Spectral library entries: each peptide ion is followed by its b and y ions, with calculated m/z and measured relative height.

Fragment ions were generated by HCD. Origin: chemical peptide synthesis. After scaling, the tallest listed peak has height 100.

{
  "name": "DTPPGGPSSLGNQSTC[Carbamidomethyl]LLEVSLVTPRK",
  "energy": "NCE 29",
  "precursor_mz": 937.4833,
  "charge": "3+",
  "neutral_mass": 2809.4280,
  "peak_mz": [147.113,217.082,314.135,400.267,411.187,450.287,468.209,501.314,514.809,525.230,571.351,600.383,713.467,800.499,899.567,951.509,1028.610,1141.694,1172.120,1249.158,1254.778,1414.809],
  "I": [9,13,4,44,5,13,5,76,12,9,9,57,25,100,57,8,61,28,7,40,7,8],
  "ion": ["y(1)","b(2)","b(3)","y(3)","b(4)","y(8)^2","b(5)","y(4)","y(9)^2","b(6)","y(10)^2","y(5)","y(6)","y(7)","y(8)","y(17)^2","y(9)","y(10)","y(22)^2","y(24)^2","y(11)","y(12)"]
}

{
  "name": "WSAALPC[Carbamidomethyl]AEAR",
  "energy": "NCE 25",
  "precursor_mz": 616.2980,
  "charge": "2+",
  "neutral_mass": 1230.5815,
  "peak_mz": [175.119,246.156,274.119,345.156,352.163,375.199,408.705,416.193,444.224,446.236,479.742,523.258,529.277,606.266,703.319,816.403,887.440,958.477,986.440,1045.510],
  "I": [1,2,9,6,7,1,2,11,1,1,1,1,12,2,100,16,14,20,1,11],
  "ion": ["y(1)","y(2)","b(2)","b(3)","y(6)^2","y(3)","y(7)^2","b(4)","y(8)^2","y(4)","y(9)^2","y(10)^2","b(5)","y(5)","y(6)","y(7)","y(8)","y(9)","b(9)","y(10)"]
}

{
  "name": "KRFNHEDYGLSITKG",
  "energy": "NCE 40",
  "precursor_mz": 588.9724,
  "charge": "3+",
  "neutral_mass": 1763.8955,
  "peak_mz": [204.134,285.203,305.182,342.190,406.712,464.225,505.298,545.757,546.315,574.268,630.810,674.326,683.374,730.868,812.416,927.443,1147.528],
  "I": [88,9,25,41,33,70,7,22,24,100,38,35,21,7,9,35,13],
  "ion": ["y(2)","b(2)","y(3)","b(5)^2","b(6)^2","b(7)^2","y(5)","b(8)^2","b(4)","b(9)^2","b(10)^2","b(11)^2","b(5)","b(12)^2","b(6)","b(7)","b(9)"]
}

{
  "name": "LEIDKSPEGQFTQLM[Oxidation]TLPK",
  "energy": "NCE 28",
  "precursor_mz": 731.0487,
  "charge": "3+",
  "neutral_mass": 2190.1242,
  "peak_mz": [147.113,243.134,244.166,356.218,357.250,423.741,458.297,471.245,474.265,485.248,547.799,549.277,599.340,605.333,622.812,673.335,686.372,718.417,753.387,793.907,796.903,846.475,860.951,912.467,918.464,947.523,969.489,974.490,975.006,1039.527,1094.591,1097.547,1244.616,1505.767],
  "I": [17,100,77,8,7,5,8,3,16,4,7,11,4,26,11,12,13,34,7,5,9,34,11,15,29,61,8,7,62,17,24,24,9,6],
  "ion": ["y(1)","b(2)","y(2)","b(3)","y(3)","y(7)^2","y(4)","b(4)","y(8)^2","b(9)^2","y(9)^2","b(10)^2","b(5)","y(5)","b(11)^2","b(12)^2","b(6)","y(6)","y(13)^2","b(14)^2","y(14)^2","y(7)","y(15)^2","b(8)","y(16)^2","y(8)","b(9)","b(17)^2","y(17)^2","y(18)^2","y(9)","b(10)","b(11)","y(13)"]
}

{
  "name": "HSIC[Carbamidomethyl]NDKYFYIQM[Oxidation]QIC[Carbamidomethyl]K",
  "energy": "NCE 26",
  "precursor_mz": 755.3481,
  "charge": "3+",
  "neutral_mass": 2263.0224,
  "peak_mz": [147.113,225.098,307.143,338.182,412.194,420.228,428.193,468.736,498.213,509.724,548.286,550.267,583.258,612.256,623.802,664.790,695.321,705.333,721.332,727.283,769.381,785.361,823.380,826.894,855.378,858.879,883.916,922.908,936.464,963.931,979.450,1018.441,1020.473,1059.466,1063.989,1099.527,1165.510,1246.596,1328.573,1409.659],
  "I": [31,85,94,25,10,21,9,11,22,80,23,9,72,17,4,75,53,10,60,71,20,25,100,7,49,13,9,33,88,34,35,13,56,14,87,93,13,65,8,20],
  "ion": ["y(1)","b(2)","y(2)","b(3)","y(6)^2","y(3)","b(7)^2","y(7)^2","b(4)","b(8)^2","y(4)","y(8)^2","b(9)^2","b(5)","y(9)^2","b(10)^2","y(5)","y(10)^2","b(11)^2","b(6)","y(11)^2","b(12)^2","y(6)","y(12)^2","b(7)","b(13)^2","y(13)^2","b(14)^2","y(7)","y(14)^2","b(15)^2","b(8)","y(15)^2","b(16)^2","y(16)^2","y(8)","b(9)","y(9)","b(10)","y(10)"]
}